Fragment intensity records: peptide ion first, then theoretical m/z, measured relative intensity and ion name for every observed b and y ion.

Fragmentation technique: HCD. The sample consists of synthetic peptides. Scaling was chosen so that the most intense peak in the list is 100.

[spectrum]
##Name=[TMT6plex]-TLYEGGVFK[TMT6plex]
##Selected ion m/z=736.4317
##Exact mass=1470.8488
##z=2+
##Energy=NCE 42
#Mass,intensity,assignment
331.22,100,b1
444.30,62,b2
376.28,47,y1
523.34,41,y2
850.45,27,b6
607.37,26,b3
793.43,12,b5
865.50,12,y6
679.43,9,y4
949.52,9,b7
1028.56,9,y7
622.41,8,y3
1141.65,4,y8
1096.59,3,b8

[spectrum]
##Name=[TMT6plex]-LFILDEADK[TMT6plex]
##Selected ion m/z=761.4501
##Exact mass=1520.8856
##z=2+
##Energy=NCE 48
#Mass,intensity,assignment
343.25,100,b1
490.32,62,b2
376.28,47,y1
603.41,15,b3
831.52,10,b5
491.30,7,y2
562.34,7,y3
691.38,6,y4
806.41,4,y5
716.49,3,b4
919.49,3,y6
960.56,2,b6

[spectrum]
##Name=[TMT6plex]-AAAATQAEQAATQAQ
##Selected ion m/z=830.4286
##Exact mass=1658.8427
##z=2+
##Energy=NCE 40
#Mass,intensity,assignment
514.32,100,b4
743.42,93,b6
443.28,71,b3
943.50,64,b8
615.37,62,b5
814.46,56,b7
147.08,36,y1
218.11,29,y2
301.21,28,b1
1071.56,27,b9
372.24,21,b2
1142.60,5,b10
346.17,4,y3

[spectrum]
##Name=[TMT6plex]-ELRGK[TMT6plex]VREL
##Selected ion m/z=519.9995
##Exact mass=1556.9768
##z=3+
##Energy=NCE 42
#Mass,intensity,assignment
359.21,100,b1
600.39,94,y8^2
543.85,54,y7^2
571.38,48,b6^2
685.42,41,b4
472.30,30,b2
465.80,28,y6^2
314.70,20,b3^2
521.84,20,b5^2
132.10,17,y1
930.59,15,y6
417.25,9,y3
516.31,9,y4

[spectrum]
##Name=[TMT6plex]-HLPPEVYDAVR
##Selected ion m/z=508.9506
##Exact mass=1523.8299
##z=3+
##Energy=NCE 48
#Mass,intensity,assignment
367.23,100,b1
480.31,45,b2
345.22,32,y3
175.12,26,y1
460.25,7,y4
623.31,7,y5
722.38,6,y6
289.19,5,b3^2
948.48,4,y8
184.12,3,b1^2
240.66,3,b2^2
274.19,3,y2
851.43,3,y7

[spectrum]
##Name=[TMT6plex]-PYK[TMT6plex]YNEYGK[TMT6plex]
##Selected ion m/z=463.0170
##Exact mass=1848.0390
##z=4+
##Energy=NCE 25
#Mass,intensity,assignment
433.30,100,y2
596.36,64,y3
627.35,31,b6^2
505.81,20,b4^2
376.28,18,y1
725.40,18,y4
424.28,17,b3^2
562.83,13,b5^2
298.68,10,y3^2
839.45,9,y5
490.29,3,b2
217.15,2,y2^2
680.39,2,y7^2
188.64,1,y1^2

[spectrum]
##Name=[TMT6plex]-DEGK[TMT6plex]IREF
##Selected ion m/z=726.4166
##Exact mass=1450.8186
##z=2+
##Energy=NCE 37
#Mass,intensity,assignment
554.32,100,y7^2
1107.64,81,y7
345.20,41,b1
579.36,39,b6^2
978.59,38,y6
643.88,30,b7^2
489.80,26,y6^2
474.24,19,b2
451.23,11,y3
1001.60,10,b5
564.31,9,y4
888.52,8,b4
531.26,5,b3
444.76,4,b4^2
166.09,3,y1

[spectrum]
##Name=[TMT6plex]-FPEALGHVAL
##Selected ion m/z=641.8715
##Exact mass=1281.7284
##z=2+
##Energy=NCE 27
#Mass,intensity,assignment
491.27,100,b7^2
540.81,75,b8^2
576.32,51,b9^2
844.48,14,b6
377.24,4,b1
787.46,4,b5
439.27,3,y4
496.29,3,y5
674.37,3,b4
981.54,3,b7
302.21,2,y3
603.33,2,b3
906.50,2,y9

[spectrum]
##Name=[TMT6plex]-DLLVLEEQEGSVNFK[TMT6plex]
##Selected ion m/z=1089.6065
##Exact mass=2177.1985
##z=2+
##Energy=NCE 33
#Mass,intensity,assignment
571.37,100,b3
670.43,87,b4
458.28,51,b2
345.20,47,b1
637.39,40,y3
376.28,38,y1
783.52,36,b5
880.51,29,y6
912.56,27,b6
523.34,25,y2
1508.78,18,y11
1041.60,17,b7
1395.70,16,y10
1009.55,14,y7
1137.61,13,y8
1266.65,13,y9
736.46,10,y4
1169.66,9,b8
1298.70,9,b9
823.49,8,y5
1607.85,7,y12
1442.76,3,b11
1355.73,2,b10
1541.83,2,b12
1655.87,2,b13
1720.93,2,y13
1834.02,1,y14

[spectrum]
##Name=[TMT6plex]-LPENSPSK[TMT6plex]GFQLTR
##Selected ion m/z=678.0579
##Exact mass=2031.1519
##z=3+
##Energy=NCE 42
#Mass,intensity,assignment
343.25,100,b1
175.12,47,y1
845.46,23,y13^2
569.35,18,b3
721.40,12,y6
631.87,11,y9^2
683.39,11,b4
276.17,8,y2
732.41,8,y11^2
389.25,7,y3
770.42,7,b5
675.39,6,y10^2
517.31,5,y4
1262.74,5,y9
656.39,4,b8^2
684.90,4,b9^2
440.31,3,b2
664.38,3,y5
758.43,3,b10^2
796.93,3,y12^2
822.46,3,b11^2
539.83,2,y7^2
1165.69,2,y8
583.35,1,y8^2
1349.77,1,y10
1463.82,1,y11

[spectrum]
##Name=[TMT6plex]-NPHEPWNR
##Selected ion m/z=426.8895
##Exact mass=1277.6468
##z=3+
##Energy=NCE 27
#Mass,intensity,assignment
572.29,100,y4
354.19,70,b4^2
289.67,54,b3^2
286.65,24,y4^2
344.21,19,b1
701.34,18,y5
441.27,15,b2
578.32,15,b3
289.16,8,y2
707.37,8,b4
475.24,7,y3
175.12,4,y1
468.23,4,y7^2
402.71,3,b5^2
419.70,1,y6^2
552.77,1,b7^2
838.40,1,y6

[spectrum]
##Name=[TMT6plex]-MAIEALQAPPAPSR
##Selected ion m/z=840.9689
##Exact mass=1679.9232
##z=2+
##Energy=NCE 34
#Mass,intensity,assignment
624.35,100,y6
432.25,84,b2
361.21,67,b1
745.41,67,b5
674.37,62,b4
1057.59,50,b8
545.33,48,b3
858.50,43,b6
986.55,43,b7
695.38,34,y7
1007.56,34,y10
1136.61,29,y11
1320.73,28,y13
359.20,26,y3
823.44,23,y8
175.12,19,y1
625.35,18,y12^2
936.53,18,y9
1249.69,18,y12
527.29,12,y5
430.24,6,y4
1322.73,3,b11
262.15,2,y2
1506.82,2,b13

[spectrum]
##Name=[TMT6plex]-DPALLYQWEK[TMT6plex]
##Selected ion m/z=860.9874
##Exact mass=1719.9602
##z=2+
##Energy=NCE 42
#Mass,intensity,assignment
345.20,100,b1
376.28,36,y1
513.29,36,b3
626.37,35,b4
739.46,19,b5
505.32,18,y2
691.40,16,y3
442.25,11,b2
819.46,8,y4
982.52,8,y5
902.52,7,b6
1030.58,4,b7
1095.60,4,y6
1376.78,3,y9
1208.69,1,y7